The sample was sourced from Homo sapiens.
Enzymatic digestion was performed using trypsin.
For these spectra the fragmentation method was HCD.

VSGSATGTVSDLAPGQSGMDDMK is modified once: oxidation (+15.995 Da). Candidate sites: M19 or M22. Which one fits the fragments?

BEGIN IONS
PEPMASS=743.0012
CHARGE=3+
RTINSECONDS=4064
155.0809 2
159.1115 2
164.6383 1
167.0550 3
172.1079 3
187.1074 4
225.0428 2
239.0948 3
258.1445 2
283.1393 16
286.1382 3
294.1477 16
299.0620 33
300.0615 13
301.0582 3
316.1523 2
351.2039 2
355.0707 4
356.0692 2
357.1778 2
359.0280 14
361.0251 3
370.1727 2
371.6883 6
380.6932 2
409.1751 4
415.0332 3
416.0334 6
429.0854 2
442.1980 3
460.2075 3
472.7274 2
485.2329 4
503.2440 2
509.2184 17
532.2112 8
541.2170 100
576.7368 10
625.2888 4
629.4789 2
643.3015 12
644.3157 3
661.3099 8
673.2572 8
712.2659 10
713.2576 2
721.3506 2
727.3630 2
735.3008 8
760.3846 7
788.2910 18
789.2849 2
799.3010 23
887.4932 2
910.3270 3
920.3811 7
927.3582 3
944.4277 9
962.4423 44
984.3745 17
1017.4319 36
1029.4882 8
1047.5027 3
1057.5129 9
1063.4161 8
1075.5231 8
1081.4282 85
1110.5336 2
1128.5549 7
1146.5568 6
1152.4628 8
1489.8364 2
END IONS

Position of the modification: M22. Written out: VSGSATGTVSDLAPGQSGMDDM(ox)K. M22 fits y2 at 294.1477 and y3 at 409.1751; the alternative, M19, fails to.

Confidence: 99%
Annotated peaks:
155.0809,PG internal
159.1115,a2
187.1074,b2
258.1445,GTV internal
283.1393,PGQ internal
294.1477,y2
316.1523,SDL internal
370.1727,PGQS internal
409.1751,y3
485.2329,b6-18
503.2440,b6
509.2184,y10-64^2
532.2112,y10-18^2
541.2170,y10^2
576.7368,y11^2
643.3015,b8-18
661.3099,b8
712.2659,y6
735.3008,y7-64
760.3846,b9
799.3010,y7
910.3270,y8-17
920.3811,y9-64
927.3582,y8
944.4277,b11-18
962.4423,b11
984.3745,y9
1017.4319,y10-64
1057.5129,b12-18
1063.4161,y10-18
1075.5231,b12
1081.4282,y10
1128.5549,b13-18
1146.5568,b13
1152.4628,y11